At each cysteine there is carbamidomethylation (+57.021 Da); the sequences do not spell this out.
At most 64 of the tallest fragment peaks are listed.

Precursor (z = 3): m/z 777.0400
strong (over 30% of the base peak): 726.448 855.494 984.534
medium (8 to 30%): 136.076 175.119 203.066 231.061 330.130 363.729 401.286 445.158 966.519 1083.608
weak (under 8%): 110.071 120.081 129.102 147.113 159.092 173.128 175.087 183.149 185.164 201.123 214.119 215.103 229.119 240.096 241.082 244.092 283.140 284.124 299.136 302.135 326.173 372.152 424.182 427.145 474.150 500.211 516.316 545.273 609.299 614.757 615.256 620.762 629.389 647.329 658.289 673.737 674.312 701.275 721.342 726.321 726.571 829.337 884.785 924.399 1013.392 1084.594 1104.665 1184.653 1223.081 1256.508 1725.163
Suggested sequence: DDVDQQQTTNTVEEPLDLIR
How sure: 99%
Mods: none
Chemical formula: C96H157N27O40
Monoisotopic mass: 2328.1081 Da
Precursor mass error: -4.3 ppm
Explained intensity: 73%
Protein match: U6 snRNA-associated Sm-like protein LSm3 (LSM3, P62310)
Residues: 3-22
Organism: Homo sapiens
Precursor neutral mass: 2328.098 Da
Residues whose order the peaks leave open: T8-N10, P15-L16
Annotation:
173.128 → TV-CO internal
175.119 → y1
201.123 → TV internal
203.066 → a2
215.103 → DV internal
229.119 → VE internal
231.061 → b2
244.092 → DQ internal
302.135 → a3
326.173 → PLD internal
330.130 → b3
363.729 → y6²⁺
372.152 → DQQ internal
401.286 → y3
427.145 → b4-H2O
445.158 → b4
500.211 → DQQQ internal
516.316 → y4
701.275 → b6
726.448 → y6
829.337 → b7
855.494 → y7
966.519 → y8-H2O
984.534 → y8
1083.608 → y9
1184.653 → y10

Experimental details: The sample was taken from Homo sapiens. Peptides were fragmented with HCD.